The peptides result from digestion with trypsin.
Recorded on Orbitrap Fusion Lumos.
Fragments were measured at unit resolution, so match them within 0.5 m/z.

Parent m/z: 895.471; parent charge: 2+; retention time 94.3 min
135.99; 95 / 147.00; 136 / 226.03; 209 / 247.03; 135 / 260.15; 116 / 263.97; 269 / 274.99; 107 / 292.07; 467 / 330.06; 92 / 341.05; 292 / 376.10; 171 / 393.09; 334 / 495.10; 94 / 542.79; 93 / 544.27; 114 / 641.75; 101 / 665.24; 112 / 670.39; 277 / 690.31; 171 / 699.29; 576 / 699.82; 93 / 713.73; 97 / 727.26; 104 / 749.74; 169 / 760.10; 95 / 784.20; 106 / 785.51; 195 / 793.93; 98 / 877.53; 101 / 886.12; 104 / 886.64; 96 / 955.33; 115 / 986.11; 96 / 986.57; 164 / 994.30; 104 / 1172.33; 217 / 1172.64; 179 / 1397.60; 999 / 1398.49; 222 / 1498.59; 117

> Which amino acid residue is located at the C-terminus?
Lysine, K.

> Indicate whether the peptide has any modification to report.
No, none.

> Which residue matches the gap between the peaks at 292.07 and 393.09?
The gap equals 101.02 and corresponds to threonine (T), which has a residue mass of 101.05.

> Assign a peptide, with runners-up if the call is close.
QYTPQDATTNPSLILK [secure]

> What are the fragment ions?
147.00 y1, 260.15 y2, 670.39 y6, 784.20 y7, 986.57 y9, 1172.33 y11, 1397.60 y13, 699.29 y13^2, 1498.59 y14, 749.74 y14^2, 292.07 b2, 393.09 b3, 690.31 y13-H2O^2, 274.99 b2-NH3, 376.10 b3-NH3, 263.97 a2, 886.64 p-H2O^2, 135.99 immonium Y, 1398.49 y13 isotope

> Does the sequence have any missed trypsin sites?
Zero missed sites.

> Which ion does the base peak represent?
m/z: 1397.60 | Ion: y13 | Description: the last 13 residues (PQDATTNPSLILK), charge 1+

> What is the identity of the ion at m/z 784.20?
m/z 784.20: y7, the last 7 residues (NPSLILK), charge 1+.

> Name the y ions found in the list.
y1, y2, y6, y7, y9, y11, y13 and y14.